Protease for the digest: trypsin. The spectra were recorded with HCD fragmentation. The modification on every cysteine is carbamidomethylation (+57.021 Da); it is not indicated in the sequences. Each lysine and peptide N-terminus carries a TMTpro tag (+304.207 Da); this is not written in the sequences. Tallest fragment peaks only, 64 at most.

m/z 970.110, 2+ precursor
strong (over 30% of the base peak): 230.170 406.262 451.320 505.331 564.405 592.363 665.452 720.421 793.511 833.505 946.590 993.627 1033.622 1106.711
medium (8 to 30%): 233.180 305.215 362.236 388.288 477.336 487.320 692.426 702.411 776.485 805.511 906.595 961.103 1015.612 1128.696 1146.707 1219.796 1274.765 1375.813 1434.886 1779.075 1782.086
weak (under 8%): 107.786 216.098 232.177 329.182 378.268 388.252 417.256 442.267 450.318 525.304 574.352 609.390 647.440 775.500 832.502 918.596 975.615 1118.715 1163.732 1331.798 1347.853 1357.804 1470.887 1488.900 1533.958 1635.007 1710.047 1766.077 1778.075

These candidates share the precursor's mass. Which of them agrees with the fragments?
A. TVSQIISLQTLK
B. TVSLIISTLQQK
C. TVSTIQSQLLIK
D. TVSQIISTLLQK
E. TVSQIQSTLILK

Select A (TVSQIISLQTLK).

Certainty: almost certain, 99%
Identified fragments: 216.098 -> internal-SQ; 305.215 -> cleaved tag; 329.182 -> internal-SQI; 378.268 -> a1; 406.262 -> b1; 442.267 -> internal-SQII; 451.320 -> y1; 477.336 -> a2; 487.320 -> b2-H2O; 505.331 -> b2; 564.405 -> y2; 574.352 -> b3-H2O; 592.363 -> b3; 647.440 -> y3-H2O; 665.452 -> y3; 692.426 -> a4; 702.411 -> b4-H2O; 720.421 -> b4; 775.500 -> y4-H2O; 776.485 -> y4-NH3; 793.511 -> y4; 805.511 -> a5; 833.505 -> b5; 906.595 -> y5; 918.596 -> a6; 946.590 -> b6; 961.103 -> prec-H2O++; 975.615 -> y6-H2O; 993.627 -> y6; 1015.612 -> b7-H2O; 1033.622 -> b7; 1106.711 -> y7; 1118.715 -> a8; 1128.696 -> b8-H2O; 1146.707 -> b8; 1219.796 -> y8; 1274.765 -> b9; 1347.853 -> y9; 1357.804 -> b10-H2O; 1375.813 -> b10; 1434.886 -> y10; 1470.887 -> b11-H2O; 1488.900 -> b11; 1533.958 -> y11